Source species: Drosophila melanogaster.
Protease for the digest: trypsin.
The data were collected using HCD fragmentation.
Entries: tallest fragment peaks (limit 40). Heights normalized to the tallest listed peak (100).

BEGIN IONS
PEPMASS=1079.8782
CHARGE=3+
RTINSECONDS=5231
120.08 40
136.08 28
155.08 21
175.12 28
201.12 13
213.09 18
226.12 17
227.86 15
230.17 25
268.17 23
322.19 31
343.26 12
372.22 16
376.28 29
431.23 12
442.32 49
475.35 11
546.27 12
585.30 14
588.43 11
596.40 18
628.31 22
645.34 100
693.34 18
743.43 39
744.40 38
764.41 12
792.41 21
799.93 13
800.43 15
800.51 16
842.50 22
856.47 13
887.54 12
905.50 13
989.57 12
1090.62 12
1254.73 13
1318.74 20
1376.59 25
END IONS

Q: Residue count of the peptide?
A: 27 residues.

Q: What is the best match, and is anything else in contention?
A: (+229.16)-IVPGM(+15.99)VFTVEPGIYIGQDC(+57.02)GDVPPEFR
ID confidence: confident, 99%
Alternative assignments: nothing close

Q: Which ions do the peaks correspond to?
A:
immonium F 120.08
immonium Y 136.08
internal PG 155.08
y_1+ 175.12
internal TV 201.12
y_3++ 226.12
cleaved tag 230.17
internal PGI 268.17
y_2+ 322.19
b_1+ 343.26
internal PGIY 431.23
b_2+ 442.32
b_4+ 596.40
y_5-NH3+ 628.31
y_5+ 645.34
b_5+ 743.43
y_6+ 744.40
b_6+ 842.50
b_7+ 989.57
b_8+ 1090.62
b_10-CH4SO+ 1254.73
b_10+ 1318.74
y_12+ 1376.59

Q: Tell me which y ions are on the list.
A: y1, y2, y3, y5, y6 and y12.

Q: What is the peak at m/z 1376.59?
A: The signal at m/z 1376.59 corresponds to y_12+, namely the last 12 residues (GQDCGDVPPEFR), charge 1+.